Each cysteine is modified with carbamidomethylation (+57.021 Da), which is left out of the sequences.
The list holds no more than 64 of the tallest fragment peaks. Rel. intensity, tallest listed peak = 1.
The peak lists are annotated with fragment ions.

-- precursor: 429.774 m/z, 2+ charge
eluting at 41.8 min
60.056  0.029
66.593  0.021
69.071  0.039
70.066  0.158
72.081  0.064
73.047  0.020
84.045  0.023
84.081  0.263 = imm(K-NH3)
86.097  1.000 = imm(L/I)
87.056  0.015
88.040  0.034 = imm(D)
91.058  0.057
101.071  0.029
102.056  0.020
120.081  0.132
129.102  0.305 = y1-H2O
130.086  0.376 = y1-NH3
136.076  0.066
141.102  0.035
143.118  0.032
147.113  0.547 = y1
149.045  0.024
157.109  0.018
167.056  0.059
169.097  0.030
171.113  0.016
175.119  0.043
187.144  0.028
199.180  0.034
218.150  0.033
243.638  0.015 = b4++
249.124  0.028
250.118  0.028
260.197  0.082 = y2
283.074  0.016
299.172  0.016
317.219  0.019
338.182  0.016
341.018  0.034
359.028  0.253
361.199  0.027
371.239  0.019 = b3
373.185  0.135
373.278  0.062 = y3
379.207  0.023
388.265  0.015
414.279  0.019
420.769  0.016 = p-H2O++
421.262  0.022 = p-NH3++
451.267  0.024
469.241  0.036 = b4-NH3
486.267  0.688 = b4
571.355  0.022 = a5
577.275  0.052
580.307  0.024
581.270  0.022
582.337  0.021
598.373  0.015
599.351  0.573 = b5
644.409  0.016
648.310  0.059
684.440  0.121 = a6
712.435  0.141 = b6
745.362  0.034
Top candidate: RTIDLIK
Estimated probability: 0.95
Modified residues: none
Molecular formula: C38H71N11O11
Calculated mass: 857.5335 Da
Share of listed intensity explained: 69%
Bonds covered: 4 of 6
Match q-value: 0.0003
Taxon: Segatella baroniae

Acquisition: The sample material stems from Segatella baroniae B14. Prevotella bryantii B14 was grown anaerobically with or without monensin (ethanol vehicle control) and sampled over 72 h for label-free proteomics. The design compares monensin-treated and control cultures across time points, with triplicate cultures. Experimental condition: strain: B14; material: cells; medium: M2-B. Digestion was done with trypsin. Tandem mass spectra were obtained on Q Exactive HF by means of HCD fragmentation.